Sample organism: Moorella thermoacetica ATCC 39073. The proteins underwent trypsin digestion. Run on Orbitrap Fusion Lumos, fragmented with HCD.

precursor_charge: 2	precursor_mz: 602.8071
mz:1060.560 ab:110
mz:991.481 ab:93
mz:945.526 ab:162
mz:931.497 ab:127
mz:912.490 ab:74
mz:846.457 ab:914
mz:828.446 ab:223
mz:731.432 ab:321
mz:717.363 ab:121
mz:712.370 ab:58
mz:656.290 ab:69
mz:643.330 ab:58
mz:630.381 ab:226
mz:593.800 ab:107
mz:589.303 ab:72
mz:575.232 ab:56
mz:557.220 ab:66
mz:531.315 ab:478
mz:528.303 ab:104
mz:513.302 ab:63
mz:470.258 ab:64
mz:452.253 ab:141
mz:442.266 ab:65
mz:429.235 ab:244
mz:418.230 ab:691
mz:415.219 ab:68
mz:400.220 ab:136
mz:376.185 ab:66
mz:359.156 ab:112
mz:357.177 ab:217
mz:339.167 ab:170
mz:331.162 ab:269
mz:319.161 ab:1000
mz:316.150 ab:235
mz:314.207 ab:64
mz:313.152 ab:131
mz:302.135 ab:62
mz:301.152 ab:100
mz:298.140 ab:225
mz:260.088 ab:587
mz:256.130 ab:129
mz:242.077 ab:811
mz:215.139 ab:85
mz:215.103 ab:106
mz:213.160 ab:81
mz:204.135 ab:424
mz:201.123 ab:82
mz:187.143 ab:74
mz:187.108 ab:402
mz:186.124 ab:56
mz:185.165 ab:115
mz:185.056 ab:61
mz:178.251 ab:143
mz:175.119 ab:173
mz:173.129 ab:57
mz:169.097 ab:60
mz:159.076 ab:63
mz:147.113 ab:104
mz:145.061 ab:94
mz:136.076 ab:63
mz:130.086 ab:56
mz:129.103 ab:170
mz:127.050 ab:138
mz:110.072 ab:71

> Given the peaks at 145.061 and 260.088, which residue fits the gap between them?
The observed gap, 115.027, agrees with the residue mass of aspartate (D), 115.027.

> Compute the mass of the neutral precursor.
The calculation (m/z − 1.00728) × 2 returns 1203.600 Da.

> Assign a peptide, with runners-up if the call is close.
GSDVDTVIVN[Deamidated]GK, high, 99%

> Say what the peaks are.
y1 (147.113) | y2 (204.135) | y3 (319.161) | y4 (418.230) | y5 (531.315) | y6 (630.381) | y7 (731.432) | y8 (846.457) | y9 (945.526) | y10 (1060.560) | b2 (145.061) | b3 (260.088) | b4 (359.156) | b6 (575.232) | y1-H2O (129.103) | y1-NH3 (130.086) | y2-H2O (186.124) | y2-NH3 (187.108) | y3-H2O (301.152) | y3-NH3 (302.135) | y4-H2O (400.220) | y8-H2O (828.446) | y8-NH3++ (415.219) | b2-H2O (127.050) | b3-H2O (242.077) | b6-H2O (557.220) | b7-H2O (656.290) | a4 (331.162) | prec-H2O++ (593.800) | internal TV-CO (173.129) | internal VI-CO (185.165) | internal TV (201.123) | internal VI (213.160) | internal DV (215.103) | internal VDT-H2O (298.140) | internal TVI (314.207) | internal VDT (316.150) | internal DTVI (429.235)